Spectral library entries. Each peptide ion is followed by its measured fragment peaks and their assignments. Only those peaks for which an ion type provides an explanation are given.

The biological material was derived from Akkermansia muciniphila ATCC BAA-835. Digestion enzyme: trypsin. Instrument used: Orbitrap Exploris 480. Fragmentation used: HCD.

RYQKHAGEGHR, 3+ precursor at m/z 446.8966
• 110.07 (133) = imm(H)
• 158.09 (80) = y1-17
• 175.12 (1000) = y1
• 348.19 (336) = b5-18(2+)
• 369.20 (53) = y3
• 382.18 (103) = y7(2+)
• 392.72 (41) = b6(2+)
• 441.22 (59) = p-17(3+)
• 465.26 (84) = QKHA internal
• 555.26 (212) = y5
• 576.32 (154) = b4
• 626.30 (292) = y6
• 763.36 (46) = y7
How sure: very strong

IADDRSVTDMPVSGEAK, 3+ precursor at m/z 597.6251
• 102.06 (85) = imm(E)
• 104.05 (110) = imm(M)
• 129.10 (491) = y1-18
• 147.11 (131) = y1
• 157.13 (687) = a2
• 185.13 (1000) = b2
• 218.15 (73) = y2
• 344.19 (131) = y7(2+)
• 487.24 (75) = b9(2+)
• 491.25 (160) = y5
• 590.31 (89) = y6
• 687.37 (397) = y7
• 803.87 (131) = y15(2+)
• 839.39 (191) = y16(2+)
• 973.46 (341) = b9
• 1104.50 (103) = b10
How sure: very strong

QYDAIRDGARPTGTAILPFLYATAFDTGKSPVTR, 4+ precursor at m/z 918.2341
• 120.08 (104) = imm(F)
• 136.08 (538) = imm(Y)
• 175.12 (90) = y1
• 217.08 (135) = DT internal
• 245.13 (104) = PF internal
• 358.21 (93) = y3-17
• 423.25 (140) = y8(2+)
• 472.29 (141) = y4
• 554.29 (185) = y10(2+)
• 559.32 (236) = y5
• 589.81 (113) = y11(2+)
• 600.65 (95) = b17(3+)
• 633.00 (105) = b18(3+)
• 640.34 (155) = y12(2+)
• 719.72 (94) = b20(3+)
• 744.44 (248) = y7
• 757.39 (90) = y14(2+)
• 787.39 (98) = b15(2+)
• 843.93 (267) = b16(2+)
• 845.49 (236) = y8
• 862.40 (91) = b7
• 891.96 (104) = b17-17(2+)
• 900.48 (1000) = b17(2+)
• 913.73 (148) = p-18(4+)
• 913.98 (537) = p-17(4+)
• 914.23 (725) = p-17(4+) M+1
• 960.51 (349) = y9
• 1022.54 (661) = b19(2+)
• 1070.56 (104) = b20-17(2+)
• 1079.08 (745) = b20(2+)
• 1107.58 (436) = y10
• 1160.61 (140) = b21(2+)
• 1178.62 (188) = y11
• 1196.13 (106) = b22(2+)
• 1196.63 (198) = b22(2+) M+1
• 1279.66 (223) = y12
• 1350.70 (116) = y13
How sure: very strong

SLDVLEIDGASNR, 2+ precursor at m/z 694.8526
• 173.13 (452) = a2
• 175.12 (196) = y1
• 201.12 (303) = b2
• 216.10 (249) = GAS internal
• 244.09 (304) = DGA internal
• 316.15 (947) = b3
• 328.19 (135) = LDV internal
• 331.12 (578) = DGAS internal
• 387.22 (197) = a4
• 415.22 (263) = b4
• 504.25 (569) = y5
• 619.28 (504) = y6
• 732.36 (631) = y7
• 861.41 (1000) = y8
• 974.49 (901) = y9
• 1073.57 (180) = y10
• 1188.59 (341) = y11
How sure: very strong